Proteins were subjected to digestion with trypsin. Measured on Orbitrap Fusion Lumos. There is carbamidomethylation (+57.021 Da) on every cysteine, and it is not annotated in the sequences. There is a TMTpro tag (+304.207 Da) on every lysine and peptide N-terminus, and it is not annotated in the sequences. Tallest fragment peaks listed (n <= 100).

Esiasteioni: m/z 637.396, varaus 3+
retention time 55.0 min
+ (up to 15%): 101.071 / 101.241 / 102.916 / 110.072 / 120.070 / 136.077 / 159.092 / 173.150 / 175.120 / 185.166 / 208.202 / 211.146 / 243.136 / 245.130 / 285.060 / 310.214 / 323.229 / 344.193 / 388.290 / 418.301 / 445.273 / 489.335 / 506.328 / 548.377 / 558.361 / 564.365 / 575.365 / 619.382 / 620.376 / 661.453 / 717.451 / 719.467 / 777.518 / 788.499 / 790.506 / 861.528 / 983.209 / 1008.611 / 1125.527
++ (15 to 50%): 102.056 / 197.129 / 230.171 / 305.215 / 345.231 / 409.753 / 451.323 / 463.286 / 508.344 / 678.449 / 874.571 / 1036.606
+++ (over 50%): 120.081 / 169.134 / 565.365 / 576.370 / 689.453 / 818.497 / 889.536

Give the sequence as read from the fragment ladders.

Precursor (3+) at m/z 637.396: neutral mass 1909.166 Da.

The y ions, taken from the C-terminus, build up from water plus a proton (19.018):
y1 451.323: +432.305 = K(+304.21)
y2 508.344: +57.021 = G
y3 565.365: +57.021 = G
y4 678.449: +113.084 = L/I
y5 777.518: +99.069 = V
y6 874.571: +97.053 = P
The whole peptide (MH+) lies 1035.60 above the last y ion, matching an unassigned stretch

For the b series, read from the N-terminus and start from a proton (1.007):
b2 463.286: +462.279 = possibly A + S, or G + T, after taking off the terminal +304.21
b3 576.370: +113.084 = L/I
b4 689.453: +113.083 = L/I
b5 818.497: +129.044 = E
b6 889.536: +71.039 = A
b7 1036.606: +147.070 = F

Sequence with mass gaps: {462.279}LLEAFPVLGGK. L is written for L/I.

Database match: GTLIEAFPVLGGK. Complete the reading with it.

(+304.21)-GT weighs 462.276, for the gap of 462.279.
Whole peptide: calculated 1909.153 Da, measured 1909.166.

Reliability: secure, 99%
Fragment annotation: 451.323 [y(1) +K]; 508.344 [y(2) +G]; 565.365 [y(3) +G]; 678.449 [y(4) +L]; 777.518 [y(5) +V]; 874.571 [y(6) +P]; 463.286 [b(2) +GT]; 576.370 [b(3) +L]; 689.453 [b(4) +I]; 818.497 [b(5) +E]; 889.536 [b(6) +A]; 1036.606 [b(7) +F]; 445.273 [b(2)-H2O]; 558.361 [b(3)-H2O]; 548.377 [a(3)]; 790.506 [a(5)]; 1008.611 [a(7)]; 169.134 [internal PV-CO]; 197.129 [internal PV]; 243.136 [internal IE]; 245.130 [internal FP]; 310.214 [internal PVL]; 102.056 [E immonium]; 120.081 [F immonium]; 305.215 [tag ion]